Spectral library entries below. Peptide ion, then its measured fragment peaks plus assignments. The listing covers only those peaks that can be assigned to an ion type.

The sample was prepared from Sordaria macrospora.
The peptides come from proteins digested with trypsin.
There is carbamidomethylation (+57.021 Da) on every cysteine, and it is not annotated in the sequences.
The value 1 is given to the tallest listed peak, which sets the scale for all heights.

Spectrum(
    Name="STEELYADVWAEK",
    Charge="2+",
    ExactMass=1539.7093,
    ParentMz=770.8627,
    mz=np.array([129.102,136.076,147.113,159.092,161.092,171.076,189.087,213.087,231.098,241.081,258.146,259.093,276.155,300.119,318.128,347.192,350.134,354.165,360.140,372.177,429.160,447.171,472.216,532.260,533.272,542.245,560.256,632.339,747.365,818.404,981.463,1094.549,1223.583,1352.634]),
    intensity=np.array([0.057,0.165,0.086,0.064,0.116,0.310,0.169,0.050,0.103,0.096,0.060,0.256,0.104,0.273,0.094,0.221,0.056,0.075,0.073,0.085,0.134,0.236,0.079,0.048,0.342,0.090,0.059,0.227,0.251,0.593,1.000,0.324,0.207,0.090]),
    ion=["y1-H2O","Y immonium","y1","W immonium","a2","b2-H2O","b2","TE-H2O internal","TE internal","EE-H2O internal","y2-H2O","EE internal","y2","b3-H2O","b3","y3","YAD internal","EEL-H2O internal","TEE internal","EEL internal","b4-H2O","b4","ADVW internal","a5","y4","b5-H2O","b5","y5","y6","y7","y8","y9","y10","y11"]
)
Posterior probability: 0.99

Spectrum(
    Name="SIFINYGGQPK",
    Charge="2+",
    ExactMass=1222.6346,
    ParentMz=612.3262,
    mz=np.array([87.056,120.081,136.076,147.113,173.128,201.123,226.155,228.134,233.165,244.166,250.119,261.159,278.114,348.193,355.198,375.203,406.172,429.246,486.268,649.332,746.346,763.375,859.429,876.458,1006.504,1023.525]),
    intensity=np.array([0.039,0.569,0.061,0.048,1.000,0.492,0.058,0.051,0.406,0.295,0.050,0.129,0.062,0.266,0.036,0.097,0.052,0.065,0.275,0.274,0.132,0.862,0.045,0.339,0.044,0.398]),
    ion=["N immonium","F immonium","Y immonium","y1","a2","b2","y2-H2O","IN internal","IF-CO internal","y2","NY-CO internal","IF internal","NY internal","b3","y3-NH3","FIN internal","YGGQ internal","y4","y5","y6","y7-NH3","y7","y8-NH3","y8","y9-NH3","y9"]
)
Posterior probability: 0.99

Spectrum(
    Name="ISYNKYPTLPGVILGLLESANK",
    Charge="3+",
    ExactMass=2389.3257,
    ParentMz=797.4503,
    mz=np.array([173.128,201.123,254.149,261.155,284.195,332.192,367.234,419.226,537.338,548.265,606.326,661.354,769.381,774.431,831.456,944.545,967.482,1057.613,1062.544,1063.537,1080.579,1213.694,1310.747,1333.711]),
    intensity=np.array([0.051,0.037,0.304,0.128,0.049,0.035,0.153,0.207,0.038,0.188,0.036,0.230,0.136,0.133,1.000,0.584,0.088,0.215,0.040,0.096,0.340,0.071,0.124,0.036]),
    ion=["a2","b2","PGV internal","y2","ILG internal","y3","LPGV internal","y4","PGVILG internal","y5","b5","y6","b6","y7","y8","y9","b8","y10","b9-H2O","b9-NH3","b9","y12","y13","b12"]
)
Posterior probability: 0.99